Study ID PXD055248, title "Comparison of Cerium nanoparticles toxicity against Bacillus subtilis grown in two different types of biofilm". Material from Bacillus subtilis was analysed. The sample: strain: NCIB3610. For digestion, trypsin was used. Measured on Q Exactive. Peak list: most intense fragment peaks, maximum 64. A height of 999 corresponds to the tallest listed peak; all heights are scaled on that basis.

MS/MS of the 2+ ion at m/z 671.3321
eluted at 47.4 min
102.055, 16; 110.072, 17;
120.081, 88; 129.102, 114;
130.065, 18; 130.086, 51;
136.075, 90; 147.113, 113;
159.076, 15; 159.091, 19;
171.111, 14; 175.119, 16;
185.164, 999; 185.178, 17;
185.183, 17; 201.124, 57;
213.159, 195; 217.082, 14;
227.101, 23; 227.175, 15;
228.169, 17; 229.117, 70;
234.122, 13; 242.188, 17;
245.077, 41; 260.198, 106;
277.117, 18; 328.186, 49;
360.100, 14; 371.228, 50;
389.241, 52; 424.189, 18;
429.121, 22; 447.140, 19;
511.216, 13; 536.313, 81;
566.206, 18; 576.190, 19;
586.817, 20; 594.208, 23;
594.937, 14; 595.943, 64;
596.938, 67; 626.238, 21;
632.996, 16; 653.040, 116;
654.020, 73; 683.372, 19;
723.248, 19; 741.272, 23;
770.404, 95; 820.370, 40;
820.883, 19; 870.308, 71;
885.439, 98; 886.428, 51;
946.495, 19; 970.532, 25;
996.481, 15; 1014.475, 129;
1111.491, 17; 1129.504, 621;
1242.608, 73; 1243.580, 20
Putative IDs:
#1 VIDEDSFFEIK	99%
Theoretical neutral mass: 1340.6500 Da | Precursor error: -0.3 ppm | Backbone bonds with an ion: 10 of 10 | Protein match: Uncharacterized carboxylase YngE (yngE, O31825) | Measured neutral mass: 1340.650 Da | Order not shown by the fragments: none
Peak annotations: [(102.055, "imm. E"), (120.081, "imm. F"), (129.102, "y1-H2O"), (130.086, "y1-NH3"), (147.113, "y1"), (185.164, "a2"), (201.124, "internal-ID-CO"), (213.159, "b2"), (217.082, "internal-DE-CO"), (229.117, "internal-ID"), (242.188, "y2-H2O"), (245.077, "internal-DE"), (260.198, "y2"), (277.117, "internal-FE"), (328.186, "b3"), (371.228, "y3-H2O"), (389.241, "y3"), (424.189, "internal-FFE"), (511.216, "internal-SFFE"), (536.313, "y4"), (683.372, "y5"), (770.404, "y6"), (885.439, "y7"), (996.481, "y8-H2O"), (1014.475, "y8"), (1111.491, "y9-H2O"), (1129.504, "y9"), (1242.608, "y10")]